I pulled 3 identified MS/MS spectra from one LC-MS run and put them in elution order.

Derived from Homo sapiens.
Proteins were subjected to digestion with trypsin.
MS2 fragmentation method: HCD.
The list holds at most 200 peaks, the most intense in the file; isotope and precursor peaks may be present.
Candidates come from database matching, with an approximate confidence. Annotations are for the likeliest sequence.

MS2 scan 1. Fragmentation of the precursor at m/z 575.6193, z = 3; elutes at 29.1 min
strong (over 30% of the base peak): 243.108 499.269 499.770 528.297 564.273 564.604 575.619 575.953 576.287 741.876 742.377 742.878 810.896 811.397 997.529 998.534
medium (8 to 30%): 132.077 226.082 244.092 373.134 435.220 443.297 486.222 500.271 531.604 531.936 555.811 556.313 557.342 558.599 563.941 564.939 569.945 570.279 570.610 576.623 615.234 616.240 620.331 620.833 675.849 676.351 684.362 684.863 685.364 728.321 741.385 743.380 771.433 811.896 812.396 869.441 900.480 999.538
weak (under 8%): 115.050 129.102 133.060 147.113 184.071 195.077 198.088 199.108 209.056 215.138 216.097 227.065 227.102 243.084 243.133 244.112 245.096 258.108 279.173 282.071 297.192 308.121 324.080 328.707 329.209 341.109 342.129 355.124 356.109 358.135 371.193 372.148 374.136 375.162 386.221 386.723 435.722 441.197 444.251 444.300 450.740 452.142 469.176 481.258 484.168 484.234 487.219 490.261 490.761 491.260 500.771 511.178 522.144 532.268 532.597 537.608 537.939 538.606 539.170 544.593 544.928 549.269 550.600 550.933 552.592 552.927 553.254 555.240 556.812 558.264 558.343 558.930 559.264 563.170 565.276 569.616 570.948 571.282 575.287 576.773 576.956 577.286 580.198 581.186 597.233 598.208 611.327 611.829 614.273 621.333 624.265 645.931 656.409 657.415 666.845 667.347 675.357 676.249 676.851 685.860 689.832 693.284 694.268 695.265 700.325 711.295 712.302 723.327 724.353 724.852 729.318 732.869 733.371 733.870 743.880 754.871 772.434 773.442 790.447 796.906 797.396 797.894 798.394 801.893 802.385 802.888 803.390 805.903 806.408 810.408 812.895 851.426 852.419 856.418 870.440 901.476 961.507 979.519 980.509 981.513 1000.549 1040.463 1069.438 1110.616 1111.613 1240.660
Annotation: y1-H2O = 129.102 | y1 = 147.113 | int PE-CO = 199.108 | int EL-CO = 215.138 | int QN[+0.9840]-CO = 216.097 | b2-NH3 = 226.082 | int PE = 227.102 | b2 = 243.108 | int EL = 243.133 | int QN[+0.9840] = 244.092 | b2 isotope = 244.112 | int QN[+0.9840] isotope = 245.096 | int QE = 258.108 | y5(2+) = 279.173 | int PAK = 297.192 | y6(2+) = 328.707 | y6(2+) isotope = 329.209 | b3-NH3 = 341.109 | int PED = 342.129 | int N[+0.9840]QE-H2O = 355.124 | b3 = 358.135 | int QEL = 371.193 | int QN[+0.9840]Q = 372.148 | int N[+0.9840]QE = 373.134 | int N[+0.9840]QE isotope = 374.136 | y7(2+) = 386.221 | y7(2+) isotope = 386.723 | int PEDV = 441.197 | y4 = 443.297 | y4 isotope = 444.300 | y8(2+) = 450.740 | int N[+0.9840]QEL = 486.222 | y9-H2O(2+) = 490.261 | y9(2+) = 499.269 | y9(2+) isotope = 499.770 | y9(2+) 2nd isotope = 500.271 | y9(2+) 3rd isotope = 500.771 | y14(3+) = 537.608 | y14(3+) isotope = 537.939 | int PEDVN = 555.240 | y10(2+) = 555.811 | y10(2+) isotope = 556.313 | y10(2+) 2nd isotope = 556.812 | y5 = 557.342 | y5 isotope = 558.343 | p-H2O(3+) = 569.616 | p-NH3(3+) = 569.945 | p-NH3(3+) isotope = 570.279 | p-NH3(3+) 2nd isotope = 570.610 | p-NH3(3+) 3rd isotope = 570.948 | p(3+) = 575.619 | p(3+) isotope = 575.953 | p(3+) 2nd isotope = 576.287 | p(3+) 3rd isotope = 576.623 | b5-NH3 = 598.208 | y11-H2O(2+) = 611.327 | y11-H2O(2+) isotope = 611.829 | b5 = 615.234 | b5 isotope = 616.240 | y11(2+) = 620.331 | y11(2+) isotope = 620.833 | y11(2+) 2nd isotope = 621.333 | y6 = 656.409 | y6 isotope = 657.415 | y12-H2O(2+) = 675.357 | y12-NH3(2+) = 675.849 | y12-NH3(2+) isotope = 676.351 | y12-NH3(2+) 2nd isotope = 676.851 | y12(2+) = 684.362 | y12(2+) isotope = 684.863 | y12(2+) 2nd isotope = 685.364 | y12(2+) 3rd isotope = 685.860 | a6 = 700.325 | b6-NH3 = 711.295 | b6-NH3 isotope = 712.302 | b6 = 728.321 | b6 isotope = 729.318 | y13-H2O(2+) = 732.869 | y13-H2O(2+) isotope = 733.371 | y13-H2O(2+) 2nd isotope = 733.870 | y13(2+) = 741.876 | y13(2+) isotope = 742.377 | y13(2+) 2nd isotope = 742.878 | y13(2+) 3rd isotope = 743.380 | y7 = 771.433 | y7 isotope = 772.434 | y7 2nd isotope = 773.442 | y14-H2O(2+) = 796.906 | y14-NH3(2+) = 797.396 | y14-NH3(2+) isotope = 797.894 | y14-NH3(2+) 2nd isotope = 798.394 | y14(2+) = 805.903 | y14(2+) isotope = 806.408 | y8 = 900.480 | y8 isotope = 901.476 | y9-H2O = 979.519 | y9-NH3 = 980.509 | y9-NH3 isotope = 981.513 | y9 = 997.529 | y9 isotope = 998.534 | y9 2nd isotope = 999.538 | y9 3rd isotope = 1000.549 | b9 = 1069.438 | y10 = 1110.616 | y10 isotope = 1111.613
Proposed peptide: NQN[+0.9840]QELPEDVNPAKK (confidence 90%) or NQ[+0.9840]NQELPEDVNPAKK (confidence 10%)
The fragments leave the site open.
Modifications: deamidation on N3
Error: -0.9 ppm
Explained intensity: 67%

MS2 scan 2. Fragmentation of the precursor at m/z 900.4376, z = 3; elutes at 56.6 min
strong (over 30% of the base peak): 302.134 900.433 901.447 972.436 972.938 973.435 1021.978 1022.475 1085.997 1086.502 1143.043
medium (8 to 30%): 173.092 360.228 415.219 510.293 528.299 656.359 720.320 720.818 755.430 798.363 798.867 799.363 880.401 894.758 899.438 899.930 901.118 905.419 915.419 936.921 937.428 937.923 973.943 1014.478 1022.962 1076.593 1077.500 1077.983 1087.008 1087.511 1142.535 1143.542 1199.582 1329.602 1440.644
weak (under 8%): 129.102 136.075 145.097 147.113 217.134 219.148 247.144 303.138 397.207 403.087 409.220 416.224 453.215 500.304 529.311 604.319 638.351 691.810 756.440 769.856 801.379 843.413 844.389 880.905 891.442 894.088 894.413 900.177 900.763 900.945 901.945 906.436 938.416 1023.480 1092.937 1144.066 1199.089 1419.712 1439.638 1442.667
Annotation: immonium Y = 136.075 | a2 = 145.097 | b2 = 173.092 | b3 = 302.134 | b3 isotope = 303.138 | b4-H2O = 397.207 | y3 = 409.220 | b4 = 415.219 | b4 isotope = 416.224 | y7(2+) = 453.215 | a5 = 500.304 | b5-H2O = 510.293 | b5 = 528.299 | b6-H2O = 638.351 | b6 = 656.359 | y11(2+) = 691.810 | y12(2+) = 720.320 | y12(2+) isotope = 720.818 | b7 = 755.430 | y13(2+) = 769.856 | y14(2+) = 798.363 | y14(2+) isotope = 798.867 | y14(2+) 2nd isotope = 799.363 | p-H2O(3+) = 894.088 | y7 = 905.419 | y16(2+) = 936.921 | y16(2+) isotope = 937.428 | y16(2+) 2nd isotope = 937.923 | y17(2+) = 972.436 | y17(2+) isotope = 972.938 | y17(2+) 2nd isotope = 973.435 | y17(2+) 3rd isotope = 973.943 | b19(2+) = 1014.478 | y18(2+) = 1021.978 | y18(2+) isotope = 1022.475 | y19-NH3(2+) = 1077.500 | y19(2+) = 1085.997 | y19(2+) isotope = 1086.502 | y19(2+) 2nd isotope = 1087.008 | y19(2+) 3rd isotope = 1087.511 | y20(2+) = 1142.535 | y20(2+) isotope = 1143.043 | y20(2+) 2nd isotope = 1143.542 | y21(2+) = 1199.089 | y21(2+) isotope = 1199.582 | y12 = 1439.638 | y12 isotope = 1440.644
Proposed peptide: TAELLQVANYGVGGQYEPHFDFSR as its M+1 isotope (confidence 90%)
Modifications: none
Explained intensity: 69%

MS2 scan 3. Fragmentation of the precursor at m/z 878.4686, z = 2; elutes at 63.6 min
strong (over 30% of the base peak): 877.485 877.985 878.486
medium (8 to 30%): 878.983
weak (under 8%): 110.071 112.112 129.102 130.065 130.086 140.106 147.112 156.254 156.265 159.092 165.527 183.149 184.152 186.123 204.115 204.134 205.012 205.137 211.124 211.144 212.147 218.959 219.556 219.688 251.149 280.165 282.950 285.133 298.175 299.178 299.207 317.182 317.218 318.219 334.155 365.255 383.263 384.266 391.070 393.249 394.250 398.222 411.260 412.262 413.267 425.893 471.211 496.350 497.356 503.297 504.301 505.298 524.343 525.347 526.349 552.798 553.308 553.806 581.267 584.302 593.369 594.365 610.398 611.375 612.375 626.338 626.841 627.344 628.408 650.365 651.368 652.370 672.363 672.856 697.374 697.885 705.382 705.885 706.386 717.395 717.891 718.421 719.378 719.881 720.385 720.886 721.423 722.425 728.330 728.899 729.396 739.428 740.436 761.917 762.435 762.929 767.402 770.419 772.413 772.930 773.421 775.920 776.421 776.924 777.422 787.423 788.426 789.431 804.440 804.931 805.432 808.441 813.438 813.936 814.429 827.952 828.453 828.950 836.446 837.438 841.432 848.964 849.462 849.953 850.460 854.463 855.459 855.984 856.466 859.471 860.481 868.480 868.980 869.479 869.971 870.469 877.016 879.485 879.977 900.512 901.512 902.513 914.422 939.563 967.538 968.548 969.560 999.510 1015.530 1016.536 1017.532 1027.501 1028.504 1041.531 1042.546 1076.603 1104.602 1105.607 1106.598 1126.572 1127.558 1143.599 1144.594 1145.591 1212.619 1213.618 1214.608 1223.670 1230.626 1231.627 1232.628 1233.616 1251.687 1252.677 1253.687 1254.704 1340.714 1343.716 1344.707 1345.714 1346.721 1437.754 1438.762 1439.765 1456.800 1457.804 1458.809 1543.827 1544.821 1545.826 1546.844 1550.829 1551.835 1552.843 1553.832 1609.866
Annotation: immonium H = 110.071 | y1-H2O = 129.102 | y1-NH3 = 130.086 | y1 = 147.112 | immonium W = 159.092 | y2-H2O = 186.123 | y2 = 204.134 | y2 isotope = 205.137 | y3-H2O = 299.207 | y3 = 317.218 | y3 isotope = 318.219 | int HFW = 471.211 | y4 = 503.297 | y4 isotope = 504.301 | int IHFW = 584.302 | y5 = 650.365 | y5 isotope = 651.368 | y5 2nd isotope = 652.370 | y11(2+) = 672.363 | y12(2+) = 728.899 | y12(2+) isotope = 729.396 | y13(2+) = 772.413 | y6 = 787.423 | y6 isotope = 788.426 | y6 2nd isotope = 789.431 | y7 = 900.512 | y7 isotope = 901.512 | y7 2nd isotope = 902.513 | y8 = 1015.530 | y8 isotope = 1016.536 | y8 2nd isotope = 1017.532 | y9-NH3 = 1126.572 | y9 = 1143.599 | y9 isotope = 1144.594 | y9 2nd isotope = 1145.591 | y10-H2O = 1212.619 | y10-H2O isotope = 1213.618 | y10 = 1230.626 | y10 isotope = 1231.627 | y10 2nd isotope = 1232.628 | y11 = 1343.716 | y12 = 1456.800 | y12 isotope = 1457.804 | y12 2nd isotope = 1458.809 | y13 = 1543.827 | y13 isotope = 1544.821 | y13 2nd isotope = 1545.826
Proposed peptide: [+42.0106]-VASLLSQDIHFWIGK (confidence 90%)
Modifications: acetylation on the N-terminus
Error: -7.3 ppm
Explained intensity: 11%